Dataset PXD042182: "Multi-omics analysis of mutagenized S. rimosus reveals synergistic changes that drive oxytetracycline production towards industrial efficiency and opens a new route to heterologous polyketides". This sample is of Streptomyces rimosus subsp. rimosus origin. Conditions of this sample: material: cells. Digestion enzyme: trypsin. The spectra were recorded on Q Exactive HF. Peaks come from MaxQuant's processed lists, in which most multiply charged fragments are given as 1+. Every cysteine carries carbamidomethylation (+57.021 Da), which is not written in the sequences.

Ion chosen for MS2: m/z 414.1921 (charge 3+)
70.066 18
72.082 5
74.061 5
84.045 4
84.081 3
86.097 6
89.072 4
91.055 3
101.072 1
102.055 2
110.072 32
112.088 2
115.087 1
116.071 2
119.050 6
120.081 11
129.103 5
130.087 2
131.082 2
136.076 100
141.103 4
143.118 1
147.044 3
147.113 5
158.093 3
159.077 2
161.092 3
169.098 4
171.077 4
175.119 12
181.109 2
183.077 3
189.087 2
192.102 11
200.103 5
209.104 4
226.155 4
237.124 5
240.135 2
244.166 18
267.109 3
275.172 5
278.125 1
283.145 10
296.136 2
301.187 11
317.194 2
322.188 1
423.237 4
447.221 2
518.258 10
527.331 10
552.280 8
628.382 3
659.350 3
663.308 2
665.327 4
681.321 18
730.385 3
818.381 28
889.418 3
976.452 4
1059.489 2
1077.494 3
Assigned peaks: 175.119 y1 +R; 322.188 y2 +F; 423.237 y3 +T; 552.280 y4 +E; 681.321 y5 +E; 818.381 y6 +H; 889.418 y7 +A; 976.452 y8 +S; 1077.494 y9 +T; 158.093 y1-NH3; 663.308 y5-H2O; 1059.489 y9-H2O; 237.124 a2; 131.082 internal SA-CO; 159.077 internal SA; 161.092 internal TS-CO; 171.077 internal TS-H2O; 181.109 internal AH-CO; 189.087 internal TS; 209.104 internal AH; 267.109 internal HE; 278.125 internal SAH-H2O; 296.136 internal SAH; 74.061 T immonium; 84.045 E-H2O immonium; 102.055 E immonium; 110.072 H immonium; 112.088 R-NH3 immonium; 120.081 F immonium; 136.076 Y immonium
Proposed peptides:
#1 YTSAHEETFR	99%
Mods: none
Monoisotopic mass: 1239.5520 Da
Precursor mass error: +2.0 ppm
Bond coverage: 9 of 9
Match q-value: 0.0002
Protein: Uncharacterized protein (SRIMR7_13465, A0ABY3Z3V8)
Position in protein: 87-96
Taxon: Streptomyces rimosus
Neutral mass: 1239.554 Da
Order not fixed by the main ion series: none